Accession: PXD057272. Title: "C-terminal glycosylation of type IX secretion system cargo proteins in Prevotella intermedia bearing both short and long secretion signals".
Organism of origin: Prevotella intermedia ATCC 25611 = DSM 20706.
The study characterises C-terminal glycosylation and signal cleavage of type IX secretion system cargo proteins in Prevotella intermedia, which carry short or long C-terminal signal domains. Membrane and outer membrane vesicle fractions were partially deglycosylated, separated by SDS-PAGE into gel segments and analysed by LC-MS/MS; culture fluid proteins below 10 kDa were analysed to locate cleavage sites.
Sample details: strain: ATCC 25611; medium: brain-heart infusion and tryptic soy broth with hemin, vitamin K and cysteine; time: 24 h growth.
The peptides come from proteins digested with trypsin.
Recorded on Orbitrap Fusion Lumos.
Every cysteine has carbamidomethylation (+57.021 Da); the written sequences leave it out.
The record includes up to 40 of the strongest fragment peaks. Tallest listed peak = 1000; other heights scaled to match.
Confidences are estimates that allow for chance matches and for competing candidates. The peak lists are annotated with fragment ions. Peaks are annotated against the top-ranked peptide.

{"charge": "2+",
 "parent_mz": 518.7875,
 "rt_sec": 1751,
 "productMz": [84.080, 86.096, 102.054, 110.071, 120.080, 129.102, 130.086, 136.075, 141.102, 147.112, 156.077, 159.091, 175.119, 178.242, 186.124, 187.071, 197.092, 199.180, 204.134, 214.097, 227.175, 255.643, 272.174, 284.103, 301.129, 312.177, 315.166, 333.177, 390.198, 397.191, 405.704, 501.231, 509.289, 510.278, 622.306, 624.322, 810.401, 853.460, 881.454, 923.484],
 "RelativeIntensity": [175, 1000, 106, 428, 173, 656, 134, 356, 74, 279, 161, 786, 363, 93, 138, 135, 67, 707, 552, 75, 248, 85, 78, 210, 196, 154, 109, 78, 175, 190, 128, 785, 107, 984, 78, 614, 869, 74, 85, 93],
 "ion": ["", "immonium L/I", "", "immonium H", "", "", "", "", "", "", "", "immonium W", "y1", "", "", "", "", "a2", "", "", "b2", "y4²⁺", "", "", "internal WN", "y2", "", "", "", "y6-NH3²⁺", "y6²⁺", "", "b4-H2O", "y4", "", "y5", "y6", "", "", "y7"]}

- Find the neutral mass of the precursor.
  The neutral mass is 1035.560 Da, from (m/z − 1.00728) × 2.

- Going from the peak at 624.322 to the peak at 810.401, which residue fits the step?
  Observed difference: 186.079. Matching residue: tryptophan (W). Residue mass: 186.079.

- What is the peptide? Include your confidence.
  LLWNPTHR
P(correct): 0.99